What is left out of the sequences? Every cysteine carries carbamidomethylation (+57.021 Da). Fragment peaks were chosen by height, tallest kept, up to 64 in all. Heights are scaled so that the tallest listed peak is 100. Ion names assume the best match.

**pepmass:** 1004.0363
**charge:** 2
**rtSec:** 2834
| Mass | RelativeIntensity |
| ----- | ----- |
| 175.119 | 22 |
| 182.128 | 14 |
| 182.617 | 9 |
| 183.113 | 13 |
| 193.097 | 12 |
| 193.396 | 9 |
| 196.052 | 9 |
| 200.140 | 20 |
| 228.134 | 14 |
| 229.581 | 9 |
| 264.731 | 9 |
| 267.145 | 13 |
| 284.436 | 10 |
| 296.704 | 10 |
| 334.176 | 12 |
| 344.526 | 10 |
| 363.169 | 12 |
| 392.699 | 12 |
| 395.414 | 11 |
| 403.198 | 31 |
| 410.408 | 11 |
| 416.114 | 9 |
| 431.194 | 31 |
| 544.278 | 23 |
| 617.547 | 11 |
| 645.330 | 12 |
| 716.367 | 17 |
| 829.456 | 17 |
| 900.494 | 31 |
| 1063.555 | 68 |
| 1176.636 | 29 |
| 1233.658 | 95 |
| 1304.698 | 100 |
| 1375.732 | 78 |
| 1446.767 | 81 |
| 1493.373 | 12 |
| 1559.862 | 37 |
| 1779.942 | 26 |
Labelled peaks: [(175.12, "y1 +R"), (645.33, "y5"), (716.37, "y6 +A"), (829.46, "y7 +L"), (900.49, "y8 +A"), (1063.56, "y9 +Y"), (1176.64, "y10 +L"), (1233.66, "y11 +G"), (1304.70, "y12 +A"), (1375.73, "y13 +A"), (1446.77, "y14 +A"), (1559.86, "y15 +L"), (1779.94, "y17 +GY"), (228.13, "b2 +QV"), (267.15, "b3-H2O"), (431.19, "b4-NH3"), (544.28, "b5-NH3"), (200.14, "a2"), (334.18, "int(GYL)")]
Assignment: QVGYLAAAGLYALANNIER
How sure: 99%
PTMs: none | Chemical formula: C90H143N25O27 | Calculated mass: 2006.0585 Da | Explained intensity: 77% | Bonds covered: 13 of 18 | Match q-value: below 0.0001 | Source protein: Threonine aldolase (Fjoh_2554, A5FGT9) | Location: 234-252 | Protein's organism: Flavobacterium johnsoniae | Measured neutral mass: 2006.058 Da | Order not fixed by the main ion series: Q1-V2, G3-Y4, N15-E18

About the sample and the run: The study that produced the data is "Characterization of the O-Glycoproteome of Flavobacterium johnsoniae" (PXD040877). Origin (species): Flavobacterium johnsoniae UW101. Recorded for this sample: strain: UW101; extract: SDS-PAGE gel bands, trypsin digest. The peptides come from proteins digested with trypsin. Source instrument: Orbitrap Fusion Lumos.